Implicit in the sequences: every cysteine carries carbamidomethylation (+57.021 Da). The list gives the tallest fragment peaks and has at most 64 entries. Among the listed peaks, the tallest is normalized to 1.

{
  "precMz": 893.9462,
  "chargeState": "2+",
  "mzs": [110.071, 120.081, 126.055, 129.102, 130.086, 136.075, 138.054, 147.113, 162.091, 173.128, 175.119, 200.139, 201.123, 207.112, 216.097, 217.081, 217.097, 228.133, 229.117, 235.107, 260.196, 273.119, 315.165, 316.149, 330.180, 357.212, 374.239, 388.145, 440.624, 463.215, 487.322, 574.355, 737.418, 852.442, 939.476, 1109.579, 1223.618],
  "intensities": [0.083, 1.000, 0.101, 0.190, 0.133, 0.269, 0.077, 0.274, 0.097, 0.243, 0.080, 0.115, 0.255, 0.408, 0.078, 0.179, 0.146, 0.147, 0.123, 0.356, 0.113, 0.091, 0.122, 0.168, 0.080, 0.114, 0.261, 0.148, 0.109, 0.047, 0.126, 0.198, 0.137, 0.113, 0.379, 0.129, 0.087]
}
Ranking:
1. FSIDTNGISDYSLNIK - 99%
PTMs: none; Elemental formula: C79H123N19O28; Calculated monoisotopic mass: 1785.8785 Da; Organism: Rattus norvegicus; Measured neutral mass: 1785.878 Da
Peak labels:
  120.081 immonium F
  129.102 y1-H2O
  130.086 y1-NH3
  136.075 immonium Y
  147.113 y1
  173.128 internal SI-CO
  200.139 internal LN-CO
  201.123 internal SI
  207.112 a2
  216.097 internal TN
  217.081 internal DT
  217.097 b2-H2O
  228.133 internal LN
  229.117 internal ID
  235.107 b2
  260.196 y2
  273.119 internal TNG
  315.165 internal SLN
  316.149 internal SID
  330.180 b3-H2O
  357.212 y3-NH3
  374.239 y3
  388.145 internal DTNG
  463.215 b4
  487.322 y4
  574.355 y5
  737.418 y6
  852.442 y7
  939.476 y8
  1109.579 y10
  1223.618 y11

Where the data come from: Sample from Rattus norvegicus. Recorded for this sample: method: nanoLC-MS/MS, data-dependent acquisition, label-free. The proteins had been digested by trypsin.